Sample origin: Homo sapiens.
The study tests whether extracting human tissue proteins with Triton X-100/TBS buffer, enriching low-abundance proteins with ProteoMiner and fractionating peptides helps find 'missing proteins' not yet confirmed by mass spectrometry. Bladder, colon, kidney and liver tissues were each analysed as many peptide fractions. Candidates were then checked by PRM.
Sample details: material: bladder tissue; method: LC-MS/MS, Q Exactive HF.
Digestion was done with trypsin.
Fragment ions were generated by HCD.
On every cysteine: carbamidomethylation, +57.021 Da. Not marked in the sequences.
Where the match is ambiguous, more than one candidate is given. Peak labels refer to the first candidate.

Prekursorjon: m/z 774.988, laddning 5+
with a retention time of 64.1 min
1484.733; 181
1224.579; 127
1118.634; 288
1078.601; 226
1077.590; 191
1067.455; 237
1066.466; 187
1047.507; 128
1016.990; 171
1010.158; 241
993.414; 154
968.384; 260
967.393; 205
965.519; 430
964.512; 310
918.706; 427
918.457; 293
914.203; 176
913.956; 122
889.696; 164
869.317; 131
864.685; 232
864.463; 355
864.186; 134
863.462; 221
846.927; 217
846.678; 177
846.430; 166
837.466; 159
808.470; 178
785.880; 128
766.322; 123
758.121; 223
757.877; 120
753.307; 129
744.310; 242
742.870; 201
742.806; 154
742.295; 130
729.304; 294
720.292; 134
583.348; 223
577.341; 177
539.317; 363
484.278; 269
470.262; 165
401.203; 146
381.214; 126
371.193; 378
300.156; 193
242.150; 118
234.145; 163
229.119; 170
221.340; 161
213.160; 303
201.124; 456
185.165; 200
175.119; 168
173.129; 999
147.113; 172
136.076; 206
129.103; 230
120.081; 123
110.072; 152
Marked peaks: 110.07 -> immonium H; 120.08 -> immonium F; 129.10 -> y_1-H2O; 147.11 -> y_1; 173.13 -> a_2; 201.12 -> b_2; 846.43 -> y_7; 1010.16 -> y_26+++
Best candidate: SLDTALLQPHVVAQSSQEVHHAHCLHQAFCALHK via the M+1 peak
Match confidence: 60%
Observed mass: 3869.904 Da (M+1 peak)